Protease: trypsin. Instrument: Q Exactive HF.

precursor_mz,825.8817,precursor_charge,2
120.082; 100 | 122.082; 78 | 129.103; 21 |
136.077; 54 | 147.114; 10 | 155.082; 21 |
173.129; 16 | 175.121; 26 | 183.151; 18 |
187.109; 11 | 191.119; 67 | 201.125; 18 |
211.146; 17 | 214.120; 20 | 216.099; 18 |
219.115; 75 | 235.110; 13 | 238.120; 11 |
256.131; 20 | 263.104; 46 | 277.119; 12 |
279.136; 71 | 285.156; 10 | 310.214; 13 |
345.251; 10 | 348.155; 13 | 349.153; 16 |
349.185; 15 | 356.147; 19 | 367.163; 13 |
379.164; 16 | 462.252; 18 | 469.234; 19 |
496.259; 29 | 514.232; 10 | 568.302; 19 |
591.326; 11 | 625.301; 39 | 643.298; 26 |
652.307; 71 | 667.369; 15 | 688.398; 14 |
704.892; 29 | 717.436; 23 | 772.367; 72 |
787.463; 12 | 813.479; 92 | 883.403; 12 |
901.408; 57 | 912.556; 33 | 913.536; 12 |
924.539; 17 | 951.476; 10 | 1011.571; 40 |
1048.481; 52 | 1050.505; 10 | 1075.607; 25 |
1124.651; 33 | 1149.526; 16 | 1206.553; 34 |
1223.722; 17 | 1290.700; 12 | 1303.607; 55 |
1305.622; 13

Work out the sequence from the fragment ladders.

The 2+ precursor at m/z 825.8817 corresponds to a neutral mass of 1649.749 Da.

With water plus a proton (19.018) as the starting point, the y ladder from the C-terminus reads:
y1 175.121: +156.103 = R
y3 349.185: +174.064 = maybe S + S
y4 496.259: +147.074 = F
y5 625.301: +129.042 = E
y6 772.367: +147.066 = F
y7 901.408: +129.041 = E
y8 1048.481: +147.073 = F
y9 1149.526: +101.045 = T
y10 1206.553: +57.027 = G
y11 1303.607: +97.054 = P
Last y ion to MH+: 347.15 = an unread stretch

b-ion ladder, read starting at the N-terminus, from a single proton (1.007):
b2 219.115: +218.108 = maybe A + F; order not shown
b3 348.155: +129.040 = E

Combined: <gap 218.108>EPGTFEFEF<gap 174.064>R. These steps give only the mass of each gap.

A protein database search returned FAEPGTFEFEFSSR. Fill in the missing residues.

FA accounts for the 218.108 gap (calc. 218.106).
SS accounts for the 174.064 gap (calc. 174.064).
Peptide mass: 1649.736 Da (calculated).

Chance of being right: 99%
Assigned peaks: 120.08 [imm. F], 155.08 [internal-PG], 175.12 [y1], 191.12 [a2], 219.12 [b2], 235.11 [internal-FS], 238.12 [internal-PGT-H2O], 256.13 [internal-PGT], 277.12 [internal-FE], 348.16 [b3], 349.19 [y3], 496.26 [y4], 625.30 [y5], 643.30 [y11-H2O(2+)], 652.31 [y11(2+)], 772.37 [y6], 883.40 [y7-H2O], 901.41 [y7], 1048.48 [y8], 1149.53 [y9], 1206.55 [y10], 1303.61 [y11]
Another precursor seems to contribute: FDVSQYVPEEIVVK [z=2] - 147.11 [y1], 263.10 [b2], 345.25 [y3], 813.48 [y7], 1075.61 [y9], 1290.70 [y11]